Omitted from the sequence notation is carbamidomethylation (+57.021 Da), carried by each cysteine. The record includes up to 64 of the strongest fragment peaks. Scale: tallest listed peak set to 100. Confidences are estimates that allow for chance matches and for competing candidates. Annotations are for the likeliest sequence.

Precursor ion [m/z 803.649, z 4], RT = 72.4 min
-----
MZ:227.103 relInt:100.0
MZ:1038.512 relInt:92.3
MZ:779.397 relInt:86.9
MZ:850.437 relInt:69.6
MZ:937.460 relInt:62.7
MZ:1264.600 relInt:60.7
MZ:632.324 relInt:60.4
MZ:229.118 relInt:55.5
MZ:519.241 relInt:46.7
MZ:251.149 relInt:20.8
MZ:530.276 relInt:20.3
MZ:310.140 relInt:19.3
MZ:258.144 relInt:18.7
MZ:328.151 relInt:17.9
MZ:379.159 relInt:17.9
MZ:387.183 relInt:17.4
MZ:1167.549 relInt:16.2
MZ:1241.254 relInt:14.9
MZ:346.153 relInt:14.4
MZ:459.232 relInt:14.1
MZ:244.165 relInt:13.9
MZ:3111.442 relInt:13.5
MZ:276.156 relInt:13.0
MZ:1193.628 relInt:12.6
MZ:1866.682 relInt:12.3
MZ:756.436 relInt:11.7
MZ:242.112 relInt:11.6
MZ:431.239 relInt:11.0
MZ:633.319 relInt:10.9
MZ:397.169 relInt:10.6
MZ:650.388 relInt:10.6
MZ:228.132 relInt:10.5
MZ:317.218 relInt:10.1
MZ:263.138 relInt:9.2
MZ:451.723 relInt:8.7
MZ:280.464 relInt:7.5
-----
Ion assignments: {"276.156": "y2 +EK", "519.241": "y4 +NE", "632.324": "y5 +L", "779.397": "y6 +F", "850.437": "y7 +A", "937.460": "y8 +S", "1038.512": "y9 +T", "1167.549": "y10 +E", "1264.600": "y11 +P", "258.144": "y2-H2O", "387.183": "y3-H2O", "346.153": "b3-NH3", "459.232": "b4-NH3", "530.276": "b5-NH3", "756.436": "b7-NH3", "227.103": "int. PE", "228.132": "int. LN", "251.149": "int. HL", "310.140": "int. PET-H2O", "328.151": "int. PET", "633.319": "y5 13C"}
First choice: QPHLAILGMGTDGHTASLFPETSAFLNEEK
Posterior probability: 90%
Modifications: none
Share of listed intensity explained: 78%
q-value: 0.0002
Order taken from the database: Q1-F19, N27-E28, E29-K30

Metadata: Sample conditions: organism: Helicobacter pylori. Digestion was done with trypsin.